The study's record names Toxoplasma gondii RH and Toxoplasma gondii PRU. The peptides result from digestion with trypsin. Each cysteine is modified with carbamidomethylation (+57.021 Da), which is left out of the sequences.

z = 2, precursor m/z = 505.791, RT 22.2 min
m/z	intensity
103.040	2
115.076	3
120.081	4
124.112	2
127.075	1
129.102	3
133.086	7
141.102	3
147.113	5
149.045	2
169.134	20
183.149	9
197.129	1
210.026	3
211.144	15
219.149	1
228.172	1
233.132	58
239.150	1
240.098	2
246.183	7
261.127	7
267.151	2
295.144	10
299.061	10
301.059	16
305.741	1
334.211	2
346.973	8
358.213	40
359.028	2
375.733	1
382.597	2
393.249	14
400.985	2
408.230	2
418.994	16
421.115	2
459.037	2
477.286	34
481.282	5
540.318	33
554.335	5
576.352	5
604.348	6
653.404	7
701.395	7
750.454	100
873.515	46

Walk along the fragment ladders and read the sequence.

The precursor sits at m/z 505.791 with charge 2+, so the neutral mass is 1009.567 Da.

From a start of water plus a proton (19.018), the y ions read from the C-terminal end:
y1 147.113: +128.095 = K
y2 246.183: +99.070 = V
y3 393.249: +147.066 = F
y4 540.318: +147.069 = F
y5 653.404: +113.086 = L/I
y6 750.454: +97.050 = P
How far from the last y ion to MH+? 260.12 = maybe L/I + M(+15.99), or P + Y; order not shown

These steps get as far as <260.12>PLFFVK, leaving the gaps open. L = Leu or Ile.

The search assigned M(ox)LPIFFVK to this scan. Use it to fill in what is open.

Gap 260.12 -> M(ox)L (260.119)
The whole peptide comes to 1009.567 Da, against 1009.567 measured.

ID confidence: 99%
Annotated peaks:
750.454,y6
233.132,a2
358.213,internal PIF
540.318,y4
211.144,internal LP
393.249,y3
295.144,internal FF
183.149,internal LP-CO
261.127,b2
653.404,y5
246.183,y2
604.348,internal PIFFV
147.113,y1
554.335,b5-CH4SO
120.081,Imm-F
129.102,y1-H2O
408.230,internal IFF
267.151,internal FF-CO
197.129,b2-CH4SO
375.733,y6^2
228.172,y2-H2O